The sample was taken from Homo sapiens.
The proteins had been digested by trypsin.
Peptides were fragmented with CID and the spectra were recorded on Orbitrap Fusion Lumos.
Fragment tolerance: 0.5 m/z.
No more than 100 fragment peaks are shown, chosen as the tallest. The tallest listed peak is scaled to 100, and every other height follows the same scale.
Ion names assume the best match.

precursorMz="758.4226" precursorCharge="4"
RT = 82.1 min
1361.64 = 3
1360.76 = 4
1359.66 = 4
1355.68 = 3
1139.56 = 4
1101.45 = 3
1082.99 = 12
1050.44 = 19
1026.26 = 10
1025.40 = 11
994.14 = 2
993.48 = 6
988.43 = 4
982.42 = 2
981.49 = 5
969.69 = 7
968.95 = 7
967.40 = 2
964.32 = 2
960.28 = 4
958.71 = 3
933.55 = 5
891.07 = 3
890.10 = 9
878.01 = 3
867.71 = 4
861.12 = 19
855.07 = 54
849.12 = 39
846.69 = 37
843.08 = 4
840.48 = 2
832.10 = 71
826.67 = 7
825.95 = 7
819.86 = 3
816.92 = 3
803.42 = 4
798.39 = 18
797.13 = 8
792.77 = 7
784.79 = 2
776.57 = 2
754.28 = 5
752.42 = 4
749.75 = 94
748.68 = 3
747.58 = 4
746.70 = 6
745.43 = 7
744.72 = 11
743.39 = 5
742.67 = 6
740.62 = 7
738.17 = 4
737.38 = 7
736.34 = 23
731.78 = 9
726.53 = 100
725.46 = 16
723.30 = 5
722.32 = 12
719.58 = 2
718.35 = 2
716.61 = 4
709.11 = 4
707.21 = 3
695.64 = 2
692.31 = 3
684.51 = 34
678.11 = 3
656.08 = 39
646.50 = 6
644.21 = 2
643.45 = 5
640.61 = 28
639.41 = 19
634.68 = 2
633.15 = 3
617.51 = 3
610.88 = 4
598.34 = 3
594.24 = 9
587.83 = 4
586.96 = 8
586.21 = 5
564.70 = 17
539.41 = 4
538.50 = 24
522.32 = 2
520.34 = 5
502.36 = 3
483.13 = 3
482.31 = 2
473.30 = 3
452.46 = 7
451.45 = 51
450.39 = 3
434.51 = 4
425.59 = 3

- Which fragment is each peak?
  m/z 451.45: y1
m/z 656.08: b7²⁺
m/z 846.69: b11²⁺
m/z 684.51: b8²⁺
m/z 538.50: y2
m/z 639.41: y3
m/z 861.12: y14²⁺
m/z 1082.99: b16²⁺
m/z 890.10: b12²⁺
m/z 797.13: b10²⁺
m/z 452.46: y1 M+1
m/z 867.71: y5
m/z 539.41: y2 M+1
m/z 692.31: b5

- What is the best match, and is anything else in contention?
  - (+304.21)-GSGGEWK(+304.21)GPQVSSALNLDTSK(+304.21), probability 99%

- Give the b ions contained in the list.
  b5, b7, b8, b10, b11, b12 and b16.

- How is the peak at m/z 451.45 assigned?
  Peak at m/z 451.45, assigned y1: the last residue (K), charge 1+.

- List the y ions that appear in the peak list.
  y1, y2, y3, y5 and y14.

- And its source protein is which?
  Neuroblast differentiation-associated protein AHNAK (AHNAK, Q09666), residues 5592 to 5612.